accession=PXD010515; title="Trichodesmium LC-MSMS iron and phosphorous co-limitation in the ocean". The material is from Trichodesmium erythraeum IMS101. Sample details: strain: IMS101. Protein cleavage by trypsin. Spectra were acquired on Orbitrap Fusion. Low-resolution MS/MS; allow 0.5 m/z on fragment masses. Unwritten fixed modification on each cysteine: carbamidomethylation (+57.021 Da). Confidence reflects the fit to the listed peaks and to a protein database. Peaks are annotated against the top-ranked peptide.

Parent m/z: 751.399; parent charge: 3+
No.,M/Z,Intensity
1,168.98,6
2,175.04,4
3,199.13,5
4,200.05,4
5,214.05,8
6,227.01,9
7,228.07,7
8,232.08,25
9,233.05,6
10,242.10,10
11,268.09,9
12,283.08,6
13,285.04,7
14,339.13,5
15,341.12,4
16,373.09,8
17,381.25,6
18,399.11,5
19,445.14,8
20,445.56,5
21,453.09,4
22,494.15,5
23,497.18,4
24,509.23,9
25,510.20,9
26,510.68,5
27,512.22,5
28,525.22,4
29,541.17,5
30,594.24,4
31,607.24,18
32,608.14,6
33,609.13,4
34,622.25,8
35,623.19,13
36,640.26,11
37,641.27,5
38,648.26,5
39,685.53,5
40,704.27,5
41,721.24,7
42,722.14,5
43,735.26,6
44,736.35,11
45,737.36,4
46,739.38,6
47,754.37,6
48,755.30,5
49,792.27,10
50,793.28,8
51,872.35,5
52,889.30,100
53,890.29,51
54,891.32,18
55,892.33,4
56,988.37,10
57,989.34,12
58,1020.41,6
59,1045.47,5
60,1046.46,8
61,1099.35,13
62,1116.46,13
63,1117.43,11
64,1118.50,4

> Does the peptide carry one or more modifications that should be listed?
Negative.

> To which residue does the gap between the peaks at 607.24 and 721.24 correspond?
The distance between the peaks is 114.00, which fits the residue mass of asparagine (N), 114.04.

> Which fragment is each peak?
175.04 = y1 | 232.08 = y2 | 510.20 = y4 | 607.24 = y5 | 721.24 = y6 | 792.27 = y7 | 889.30 = y8 | 445.14 = y8²⁺ | 988.37 = y9 | 1116.46 = y10 | 242.10 = b2 | 373.09 = b3 | 541.17 = b5 | 640.26 = b6 | 704.27 = y6-NH3 | 622.25 = b6-H2O | 623.19 = b6-NH3 | 736.35 = b7-NH3 | 641.27 = b6 M+1 | 737.36 = b7-NH3 M+1 | 890.29 = y8 M+1 | 1117.43 = y10 M+1

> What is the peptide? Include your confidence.
1. QLMPAVILNGVQVPANPYDGR (confidence 0.99)